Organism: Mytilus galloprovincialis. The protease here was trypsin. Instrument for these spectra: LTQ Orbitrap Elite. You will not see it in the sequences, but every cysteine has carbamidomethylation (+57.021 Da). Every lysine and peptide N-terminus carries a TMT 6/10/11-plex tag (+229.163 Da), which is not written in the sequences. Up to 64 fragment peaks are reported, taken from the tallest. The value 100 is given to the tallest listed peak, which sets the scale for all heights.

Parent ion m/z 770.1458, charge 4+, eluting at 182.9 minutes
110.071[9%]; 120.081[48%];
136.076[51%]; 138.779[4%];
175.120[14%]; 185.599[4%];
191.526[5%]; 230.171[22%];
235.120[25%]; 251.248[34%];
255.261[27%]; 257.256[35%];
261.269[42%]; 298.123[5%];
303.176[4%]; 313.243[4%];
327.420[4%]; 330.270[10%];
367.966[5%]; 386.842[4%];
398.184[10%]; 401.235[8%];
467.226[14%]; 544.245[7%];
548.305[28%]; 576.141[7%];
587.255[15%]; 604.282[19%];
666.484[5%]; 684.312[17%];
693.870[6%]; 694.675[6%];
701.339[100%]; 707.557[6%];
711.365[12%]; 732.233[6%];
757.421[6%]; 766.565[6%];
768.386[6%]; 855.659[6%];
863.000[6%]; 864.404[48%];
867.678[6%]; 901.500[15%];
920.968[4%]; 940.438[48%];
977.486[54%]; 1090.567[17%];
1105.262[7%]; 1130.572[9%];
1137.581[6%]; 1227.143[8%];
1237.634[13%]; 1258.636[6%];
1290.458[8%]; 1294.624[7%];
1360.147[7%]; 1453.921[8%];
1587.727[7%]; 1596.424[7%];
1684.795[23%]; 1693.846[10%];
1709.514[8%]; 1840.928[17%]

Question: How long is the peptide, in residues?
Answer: 22 residues in total.

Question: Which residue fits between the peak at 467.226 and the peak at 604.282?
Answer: Observed 137.056, residue mass 137.059, matched to histidine (H).

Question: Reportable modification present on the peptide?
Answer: The answer is no.

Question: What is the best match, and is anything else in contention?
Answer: GNFYGGDKPSMLDFLLYPHYER, probability 0.99

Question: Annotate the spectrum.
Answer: 701.339 is y5, 977.486 is y7, 136.076 is Imm-Y, 940.438 is b7, 864.404 is y6, 120.081 is Imm-F, 548.305 is b3, 235.120 is internal PH, 230.171 is cleaved tag, 604.282 is y4, 684.312 is y5-NH3, 1840.928 is b13, 1090.567 is y8, 587.255 is y4-NH3, 467.226 is y3, 175.120 is y1, 1237.634 is y9, 711.365 is b4, 398.184 is internal YPH, 110.071 is Imm-H, 401.235 is b2, 544.245 is internal PSMLD, 768.386 is b5, 920.968 is b13++

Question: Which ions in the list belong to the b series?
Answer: b2, b3, b4, b5, b7 and b13.

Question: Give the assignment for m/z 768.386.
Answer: The ion observed at m/z 768.386 is b5. It represents the first 5 residues (GNFYG), charge 1+.

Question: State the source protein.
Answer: Glutathione S-transferase omega (MGAL_10B008950, A0A8B6CNZ9), residues 156 to 177 (shared; other genes: 1).